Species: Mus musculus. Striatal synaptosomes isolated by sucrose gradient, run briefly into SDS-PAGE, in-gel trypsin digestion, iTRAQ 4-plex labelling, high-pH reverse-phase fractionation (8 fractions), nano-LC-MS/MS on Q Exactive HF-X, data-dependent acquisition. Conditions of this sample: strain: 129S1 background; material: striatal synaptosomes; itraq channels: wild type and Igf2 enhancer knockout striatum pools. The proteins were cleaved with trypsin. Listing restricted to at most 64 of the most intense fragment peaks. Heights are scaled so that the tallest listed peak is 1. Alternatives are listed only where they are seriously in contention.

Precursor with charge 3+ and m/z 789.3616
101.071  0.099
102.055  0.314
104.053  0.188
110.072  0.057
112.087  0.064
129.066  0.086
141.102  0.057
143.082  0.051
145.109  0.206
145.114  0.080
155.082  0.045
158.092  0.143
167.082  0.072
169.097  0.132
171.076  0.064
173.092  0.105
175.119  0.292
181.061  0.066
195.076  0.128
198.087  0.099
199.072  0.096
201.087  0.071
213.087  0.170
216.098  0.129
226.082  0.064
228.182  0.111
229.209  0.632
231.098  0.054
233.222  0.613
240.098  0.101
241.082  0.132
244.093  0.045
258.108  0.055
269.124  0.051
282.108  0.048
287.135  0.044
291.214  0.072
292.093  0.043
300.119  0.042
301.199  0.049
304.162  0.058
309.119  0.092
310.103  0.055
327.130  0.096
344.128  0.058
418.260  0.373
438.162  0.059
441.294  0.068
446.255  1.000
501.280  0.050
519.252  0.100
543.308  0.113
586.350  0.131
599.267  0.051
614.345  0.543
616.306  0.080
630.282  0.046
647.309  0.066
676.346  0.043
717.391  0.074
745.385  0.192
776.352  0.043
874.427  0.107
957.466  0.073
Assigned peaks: 175.119 y_1+ +R, 304.162 y_2+ +E, 519.252 y_4+ +SQ, 647.309 y_5+ +Q, 776.352 y_6+ +E, 446.255 b_2+ +[Acetyl]-MK[iTRAQ4plex], 543.308 b_3+ +P, 614.345 b_4+ +A, 745.385 b_5+ +M, 874.427 b_6+ +E, 158.092 y_1-NH3+, 287.135 y_2-NH3+, 630.282 y_5-NH3+, 957.466 b_7-H2O+, 418.260 a_2+, 586.350 a_4+, 717.391 a_5+, 441.294 internal K[iTRAQ4plex]PA, 101.071 Imm-Q, 102.055 Imm-E, 104.053 Imm-M, 112.087 Imm-R-NH3, 145.109 whole tag
Peptide call: [Acetyl]-MK[iTRAQ4plex]PAMETAAEENTEQSQER (99%)
Modified residues: acetylation on the N-terminus and an iTRAQ 4-plex tag on K2
Elemental formula: C92[13C]3H156N27[15N]O38S2
Theoretical neutral mass: 2365.0648 Da
Mass error: -0.8 ppm
Share of listed intensity explained: 51%
Backbone bonds with an ion: 10 of 18
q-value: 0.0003
From protein: Neuronal membrane glycoprotein M6-b (Gpm6b, P35803)
Location: 1-19
Stretches of unproven order: M1-K2, T7-T13, S16-Q17